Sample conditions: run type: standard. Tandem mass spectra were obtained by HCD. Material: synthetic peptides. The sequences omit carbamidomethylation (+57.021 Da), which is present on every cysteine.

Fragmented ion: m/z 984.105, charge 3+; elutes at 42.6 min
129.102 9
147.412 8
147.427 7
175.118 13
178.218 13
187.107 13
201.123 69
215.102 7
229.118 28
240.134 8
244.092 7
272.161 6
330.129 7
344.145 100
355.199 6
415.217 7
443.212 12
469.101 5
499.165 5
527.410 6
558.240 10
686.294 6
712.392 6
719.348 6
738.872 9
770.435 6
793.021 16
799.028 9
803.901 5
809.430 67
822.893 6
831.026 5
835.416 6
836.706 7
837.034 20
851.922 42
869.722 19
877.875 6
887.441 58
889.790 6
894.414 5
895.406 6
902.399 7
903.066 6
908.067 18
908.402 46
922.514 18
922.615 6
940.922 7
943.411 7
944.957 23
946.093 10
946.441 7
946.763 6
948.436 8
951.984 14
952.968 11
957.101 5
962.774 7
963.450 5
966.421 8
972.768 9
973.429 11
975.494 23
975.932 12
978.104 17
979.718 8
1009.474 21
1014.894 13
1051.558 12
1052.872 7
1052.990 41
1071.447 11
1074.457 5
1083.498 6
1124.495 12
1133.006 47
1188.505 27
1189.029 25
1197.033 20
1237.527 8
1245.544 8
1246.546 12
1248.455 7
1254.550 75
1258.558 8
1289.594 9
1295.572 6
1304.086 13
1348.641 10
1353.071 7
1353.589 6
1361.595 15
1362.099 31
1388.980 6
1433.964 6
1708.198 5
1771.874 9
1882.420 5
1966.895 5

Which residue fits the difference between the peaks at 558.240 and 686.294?
Between the peaks lies a gap of 128.054, matching glutamine (Q), for which the residue mass is 128.059.

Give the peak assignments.
175.118 [y1 +R] | 809.430 [y6] | 922.514 [y7 +L] | 1051.558 [y8 +E] | 1348.641 [y10 +CH] | 738.872 [y11 2+ +K] | 851.922 [y13 2+ +PE] | 887.441 [y14 2+ +A] | 944.957 [y15 2+ +D] | 1009.474 [y16 2+ +E] | 1052.990 [y17 2+ +S] | 1133.006 [y18 2+ +C] | 1197.033 [y19 2+ +Q] | 1254.550 [y20 2+ +D] | 1304.086 [y21 2+ +V] | 869.722 [y21 3+] | 1361.595 [y22 2+ +D] | 908.067 [y22 3+] | 229.118 [b2 +DI] | 344.145 [b3 +D] | 443.212 [b4 +V] | 558.240 [b5 +D] | 686.294 [b6 +Q] | 1248.455 [b11] | 1014.894 [b17 2+] | 1071.447 [b18 2+ +L] | 1124.495 [y18-NH3 2+] | 1245.544 [y20-H2O 2+] | 1295.572 [y21-NH3 2+] | 1353.071 [y22-NH3 2+] | 201.123 [a2] | 415.217 [a4] | 978.104 [precursor-H2O 3+] | 187.107 [int. DV-CO] | 215.102 [int. DV] | 244.092 [int. DQ] | 330.129 [int. DVD] | 355.199 [int. PEK] | 908.402 [y22 3+ M+1] | 1362.099 [y22 2+ M+1]

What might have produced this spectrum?
1. DIDVDQCSEDAPEKCHELPYFNIR (99%)